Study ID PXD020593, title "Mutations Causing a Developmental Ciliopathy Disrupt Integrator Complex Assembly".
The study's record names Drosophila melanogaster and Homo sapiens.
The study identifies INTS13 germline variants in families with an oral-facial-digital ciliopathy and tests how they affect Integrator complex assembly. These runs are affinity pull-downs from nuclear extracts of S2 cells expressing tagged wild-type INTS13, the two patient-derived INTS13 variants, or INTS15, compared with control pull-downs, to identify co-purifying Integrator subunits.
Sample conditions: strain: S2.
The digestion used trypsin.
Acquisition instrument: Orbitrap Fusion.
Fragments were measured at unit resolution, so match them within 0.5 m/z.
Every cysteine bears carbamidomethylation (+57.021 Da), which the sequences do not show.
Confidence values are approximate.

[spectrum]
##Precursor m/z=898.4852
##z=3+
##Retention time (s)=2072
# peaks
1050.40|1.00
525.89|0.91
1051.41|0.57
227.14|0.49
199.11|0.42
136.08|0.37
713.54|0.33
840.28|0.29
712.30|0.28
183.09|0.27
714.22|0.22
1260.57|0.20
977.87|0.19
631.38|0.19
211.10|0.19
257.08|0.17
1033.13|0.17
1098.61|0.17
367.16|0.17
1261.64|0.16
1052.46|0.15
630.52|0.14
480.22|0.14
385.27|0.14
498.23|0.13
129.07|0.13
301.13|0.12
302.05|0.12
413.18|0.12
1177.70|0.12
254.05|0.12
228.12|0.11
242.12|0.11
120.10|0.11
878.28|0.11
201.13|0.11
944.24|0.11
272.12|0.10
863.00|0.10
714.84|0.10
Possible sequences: {"LLLSALQMVDEGYPIPLQGELHTR": 0.90}
Elemental formula: C121H197N31O36S
Calculated monoisotopic mass: 2692.4258 Da
Cleavages seen: 10 of 23
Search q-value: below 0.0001
Protein: LD29573p (Rexo5, Q9VRX7)
Location: 313-336
Measured neutral mass: 2692.434 Da
Residues whose order the peaks leave open: S4-A5, L6-Q7, M8-V9, D10-Y13, P14-I15, P16-L17, G19-L21, H22-R24
What each peak is: Y immonium 136.08, a2 199.11, b2 227.14, y3 413.18, b5-18 480.22, b5 498.23, y9(2+) 525.89, y6 712.30, y7 840.28, y15(2+) 863.00, y17(2+) 977.87, y18-18(2+) 1033.13, y9 1050.40, y9 13C 1051.41, y19(2+) 1098.61, y21(2+) 1177.70, y11 1260.57, y11 13C 1261.64